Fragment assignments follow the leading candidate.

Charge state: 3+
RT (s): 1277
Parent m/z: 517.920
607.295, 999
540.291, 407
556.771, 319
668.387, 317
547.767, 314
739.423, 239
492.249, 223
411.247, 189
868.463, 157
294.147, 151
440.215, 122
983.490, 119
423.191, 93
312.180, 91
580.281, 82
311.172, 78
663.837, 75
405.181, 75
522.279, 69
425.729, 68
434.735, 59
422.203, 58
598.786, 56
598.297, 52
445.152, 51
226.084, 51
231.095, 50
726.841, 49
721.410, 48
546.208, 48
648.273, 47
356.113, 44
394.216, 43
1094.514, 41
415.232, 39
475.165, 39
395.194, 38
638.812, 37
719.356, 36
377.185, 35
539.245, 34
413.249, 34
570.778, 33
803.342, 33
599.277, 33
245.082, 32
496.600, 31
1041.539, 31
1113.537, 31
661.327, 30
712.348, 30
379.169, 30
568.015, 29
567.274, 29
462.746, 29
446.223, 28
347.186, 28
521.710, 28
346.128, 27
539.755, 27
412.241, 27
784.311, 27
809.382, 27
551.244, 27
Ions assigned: 312.180 y2 +HR | 411.247 y3 +V | 540.291 y4 +E | 668.387 y5 +K | 739.423 y6 +A | 868.463 y7 +E | 434.735 y7^2 | 983.490 y8 +D | 492.249 y8^2 | 556.771 y9^2 +E | 607.295 y10^2 +T | 663.837 y11^2 +I | 226.084 b2 +[Glu->pyro-Glu]-EN | 440.215 b4 +IT | 394.216 y3-17 | 522.279 y4-18 | 721.410 y6-18 | 425.729 y7-18^2 | 1094.514 y9-18 | 547.767 y9-18^2 | 598.786 y10-17^2 | 712.348 y12-17^2 | 422.203 b4-18 | 423.191 b4-17 | 551.244 b5-18 | 311.172 a3 | 346.128 int. TED | 475.165 int. TEDE
Rank 1: [Glu->pyro-Glu]-ENITEDEAKEVHR
Conf.: moderate, 75%
Not ruled out: none
Neutral mass: 1550.738 Da

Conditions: In terms of species, the sample is from Homo sapiens. The digestion used trypsin. Instrument | timsTOF Pro.